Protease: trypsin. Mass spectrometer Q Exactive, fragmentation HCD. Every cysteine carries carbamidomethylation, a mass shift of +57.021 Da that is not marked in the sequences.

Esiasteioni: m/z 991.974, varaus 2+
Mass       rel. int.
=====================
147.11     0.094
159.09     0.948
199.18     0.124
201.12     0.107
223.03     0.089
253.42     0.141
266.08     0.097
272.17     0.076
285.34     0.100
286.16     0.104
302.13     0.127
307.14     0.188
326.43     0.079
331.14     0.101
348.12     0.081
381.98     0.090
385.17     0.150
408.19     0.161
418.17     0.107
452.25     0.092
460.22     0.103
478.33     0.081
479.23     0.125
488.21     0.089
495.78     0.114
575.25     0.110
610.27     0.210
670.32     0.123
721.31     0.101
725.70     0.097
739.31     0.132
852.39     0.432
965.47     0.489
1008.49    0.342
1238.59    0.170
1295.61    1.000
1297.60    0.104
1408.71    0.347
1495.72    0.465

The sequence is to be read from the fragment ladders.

For precursor m/z 991.974 and charge 2+: neutral mass 1981.933 Da.

y series, read from the C-terminus, starting from water plus a proton (19.018):
y1 147.11: +128.09 = K
y2 307.14: +160.03 = C(+57.02)
y3 408.19: +101.05 = T
y4 479.23: +71.04 = A
y5 610.27: +131.04 = M
y6 739.31: +129.04 = E
y7 852.39: +113.08 = L/I
y8 965.47: +113.08 = L/I
y10 1238.59: +273.12 = maybe C(+57.02) + L/I, or S + W; order not shown
y11 1295.61: +57.02 = G
y12 1408.71: +113.10 = L/I
From the last y ion up to MH+: 574.23 = residues not identified by this step

With a proton (1.007) as the starting point, the b ladder from the N-terminus reads:
b? 302.13: +301.12 = maybe D + W; order not shown
b? 488.21: +186.08 = W
b? 575.25: +87.04 = S

What the steps support is [301.12]WSLG[273.12]LLEMATCK; they leave the rest open. L stands for leucine or isoleucine, which have the same mass.

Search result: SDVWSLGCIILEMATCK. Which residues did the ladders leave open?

301.12 = SDV (calculated 301.127)
273.12 = C[+57.0215]I (calculated 273.115)
Whole peptide: calculated 1981.931 Da, measured 1981.933.

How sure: 99%
Peak identities:
mz,ion
1295.61,y11
159.09,immonium W
965.47,y8
1495.72,y13
852.39,y7
1408.71,y12
610.27,y5
307.14,y2
1238.59,y10
408.19,y3
739.31,y6
302.13,b3
479.23,y4
670.32,b6-H2O
575.25,b5
418.17,int. SLGC
201.12,int. SL
286.16,int. VW
460.22,a4
721.31,y6-H2O
331.14,int. LGC
147.11,y1
488.21,b4